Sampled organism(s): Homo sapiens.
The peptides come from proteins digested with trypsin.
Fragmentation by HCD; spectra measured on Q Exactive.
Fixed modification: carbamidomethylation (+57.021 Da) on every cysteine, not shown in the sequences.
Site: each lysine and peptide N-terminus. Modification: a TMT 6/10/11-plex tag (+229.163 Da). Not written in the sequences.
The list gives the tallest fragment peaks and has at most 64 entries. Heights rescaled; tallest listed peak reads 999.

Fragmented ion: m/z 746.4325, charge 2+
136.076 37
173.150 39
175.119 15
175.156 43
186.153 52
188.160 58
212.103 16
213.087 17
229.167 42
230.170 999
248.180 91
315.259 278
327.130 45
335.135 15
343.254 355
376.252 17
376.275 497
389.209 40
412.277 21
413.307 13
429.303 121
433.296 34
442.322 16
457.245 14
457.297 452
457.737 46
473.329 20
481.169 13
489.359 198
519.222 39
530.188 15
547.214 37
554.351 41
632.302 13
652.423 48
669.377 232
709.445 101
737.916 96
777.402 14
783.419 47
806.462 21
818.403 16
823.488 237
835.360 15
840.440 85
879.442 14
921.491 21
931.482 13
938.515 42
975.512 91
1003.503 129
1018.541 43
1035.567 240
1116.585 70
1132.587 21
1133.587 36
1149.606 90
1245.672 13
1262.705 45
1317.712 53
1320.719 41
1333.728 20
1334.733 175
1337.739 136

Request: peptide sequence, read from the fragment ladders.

A neutral mass of 1490.850 Da follows from the precursor at m/z 746.4325 with charge 2+.

y ions, from the C-terminus, starting at water plus a proton (19.018):
y1 376.275: +357.257 = K(+229.16)
y2 489.359: +113.084 = L/I
y3 652.423: +163.064 = Y
y4 709.445: +57.022 = G
y5 823.488: +114.043 = N
y6 938.515: +115.027 = D
y7 1035.567: +97.052 = P
y8 1149.606: +114.039 = N
From the final y ion to the whole peptide (MH+): 342.25 = L/I with the terminal +229.16

From the N-terminus, the b series, with one proton (1.007) as its origin:
b1 343.254: +342.247 = L/I with the terminal +229.16
b2 457.297: +114.043 = N
b3 554.351: +97.054 = P
b4 669.377: +115.026 = D
b5 783.419: +114.042 = N
b6 840.440: +57.021 = G
b7 1003.503: +163.063 = Y
b8 1116.585: +113.082 = L/I
The gap from the last b ion to the whole peptide (MH+, less water) is 357.26, which corresponds to K(+229.16)

The spectrum matches LNPDNGYIK, whose calculated mass is 1490.850 Da. The steps do not tell L from I, so the letters chosen there are not shown by the ladders.

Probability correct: 0.99
Peak annotations:
immonium Y	136.08
internal NP	212.10
internal PD	213.09
whole tag	230.17
a1	315.26
internal NPD	327.13
internal NGY	335.14
b1	343.25
y1	376.28
a2	429.30
b2	457.30
y2	489.36
internal PDNGY	547.21
b3	554.35
y3	652.42
b4	669.38
y4	709.45
p-17^2	737.92
b5	783.42
y5-17	806.46
y5	823.49
b6	840.44
y6-17	921.49
y6	938.52
a7	975.51
b7	1003.50
y7-17	1018.54
y7	1035.57
b8	1116.59
y8-17	1132.59
y8	1149.61